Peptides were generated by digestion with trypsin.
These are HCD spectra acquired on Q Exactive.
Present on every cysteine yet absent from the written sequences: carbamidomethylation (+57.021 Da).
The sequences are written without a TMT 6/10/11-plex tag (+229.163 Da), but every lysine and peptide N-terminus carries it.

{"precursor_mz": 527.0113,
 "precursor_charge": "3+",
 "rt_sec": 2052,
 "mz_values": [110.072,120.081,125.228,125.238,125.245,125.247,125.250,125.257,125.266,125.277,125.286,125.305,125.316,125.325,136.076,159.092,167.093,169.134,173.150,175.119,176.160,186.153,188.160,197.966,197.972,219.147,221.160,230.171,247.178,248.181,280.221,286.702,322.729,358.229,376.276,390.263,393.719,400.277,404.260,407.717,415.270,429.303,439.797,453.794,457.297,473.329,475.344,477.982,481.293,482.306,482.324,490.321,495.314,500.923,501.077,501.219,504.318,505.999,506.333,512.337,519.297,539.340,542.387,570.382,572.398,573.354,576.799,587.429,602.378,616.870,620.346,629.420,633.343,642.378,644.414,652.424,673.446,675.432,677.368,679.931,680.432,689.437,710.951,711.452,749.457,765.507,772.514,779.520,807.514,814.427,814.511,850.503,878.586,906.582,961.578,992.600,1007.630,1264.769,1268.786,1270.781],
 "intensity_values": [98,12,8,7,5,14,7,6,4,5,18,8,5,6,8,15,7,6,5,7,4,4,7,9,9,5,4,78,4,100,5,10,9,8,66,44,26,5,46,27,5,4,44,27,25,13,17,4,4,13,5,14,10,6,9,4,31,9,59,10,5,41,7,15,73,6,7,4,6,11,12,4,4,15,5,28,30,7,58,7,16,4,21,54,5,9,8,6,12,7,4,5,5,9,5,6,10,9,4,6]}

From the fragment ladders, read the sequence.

The precursor's neutral mass is 1578.012 Da, given m/z 527.0113 and charge 3+.

We read the y series from the C-terminus, starting from water plus a proton (19.018):
y1 376.276: +357.258 = K(+229.16)
y2 475.344: +99.068 = V
y3 572.398: +97.054 = P
y4 673.446: +101.048 = T
y5 772.514: +99.068 = V
y7 992.600: +220.086 = possibly G + Y
From the last y ion up to MH+: 586.42 = K(+229.16) with the terminal +229.16

b series, read from the N-terminus, beginning at a proton (1.007):
b1 587.429: +586.422 = K(+229.16) with the terminal +229.16
b3 807.514: +220.085 = possibly G + Y
b4 906.582: +99.068 = V
b5 1007.630: +101.048 = T
Last b -> MH+ - H2O (whole peptide): 553.38 = residues not identified by this step

Partial sequence: K[gap 220.085]VTPVK.

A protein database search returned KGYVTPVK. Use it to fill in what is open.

- GY: calculated 220.085, observed 220.085
Its calculated mass is 1578.011 Da, and the precursor gives 1578.012.

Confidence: secure, 99%
Annotated peaks:
  136.076 Y immonium
  230.171 cleaved tag
  286.702 y3++
  322.729 b2++
  376.276 y1
  404.260 b3++
  453.794 b4++
  475.344 y2
  495.314 b5-H2O++
  504.318 b5++
  572.398 y3
  587.429 b1
  602.378 b7++
  673.446 y4
  772.514 y5
  779.520 a3
  807.514 b3
  878.586 a4
  906.582 b4
  992.600 y7
  1007.630 b5